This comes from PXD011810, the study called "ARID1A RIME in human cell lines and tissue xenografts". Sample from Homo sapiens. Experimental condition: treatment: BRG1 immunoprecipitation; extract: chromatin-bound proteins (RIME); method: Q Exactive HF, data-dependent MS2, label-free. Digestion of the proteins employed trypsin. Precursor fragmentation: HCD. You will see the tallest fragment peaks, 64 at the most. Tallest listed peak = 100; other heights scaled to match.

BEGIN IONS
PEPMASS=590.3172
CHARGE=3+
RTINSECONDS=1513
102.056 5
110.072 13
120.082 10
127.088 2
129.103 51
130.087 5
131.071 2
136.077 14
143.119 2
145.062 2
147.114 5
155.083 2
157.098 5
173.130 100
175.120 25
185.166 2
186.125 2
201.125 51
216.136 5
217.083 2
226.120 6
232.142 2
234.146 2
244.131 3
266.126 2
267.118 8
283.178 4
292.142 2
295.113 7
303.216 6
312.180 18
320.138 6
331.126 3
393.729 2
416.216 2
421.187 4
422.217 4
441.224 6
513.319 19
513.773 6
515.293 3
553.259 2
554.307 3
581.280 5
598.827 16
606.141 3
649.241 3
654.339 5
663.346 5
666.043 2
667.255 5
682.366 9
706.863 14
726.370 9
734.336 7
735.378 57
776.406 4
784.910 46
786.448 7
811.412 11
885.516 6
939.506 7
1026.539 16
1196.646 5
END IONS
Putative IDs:
* SLVGSEGLSKEQLEHR, confident
Modified residues: none
Molecular formula: C74H125N23O27
Matched intensity: 75%
Bond coverage: 13 of 15
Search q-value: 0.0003
From protein: B-cell CLL/lymphoma 9-like protein (BCL9L, Q86UU0)
Residues: 392-407
Protein's organism: Homo sapiens
Neutral mass: 1767.930 Da
Residues the ladder does not order: S1-L2, G7-L8
Annotated peaks: [(175.120, "y1"), (312.180, "y2"), (441.224, "y3"), (554.307, "y4"), (682.366, "y5"), (811.412, "y6"), (939.506, "y7"), (1026.539, "y8"), (513.773, "y8²⁺"), (1196.646, "y10"), (598.827, "y10²⁺"), (663.346, "y11²⁺"), (706.863, "y12²⁺"), (735.378, "y13²⁺"), (784.910, "y14²⁺"), (201.125, "b2"), (654.339, "y11-H2O²⁺"), (726.370, "y13-H2O²⁺"), (173.130, "a2"), (129.103, "int(VG-CO)"), (145.062, "int(GS)"), (157.098, "int(VG)"), (216.136, "int(SK)"), (217.083, "int(SE)"), (226.120, "int(VGS-H2O)"), (244.131, "int(VGS)"), (331.126, "int(GSEG)"), (102.056, "imm(E)"), (110.072, "imm(H)")]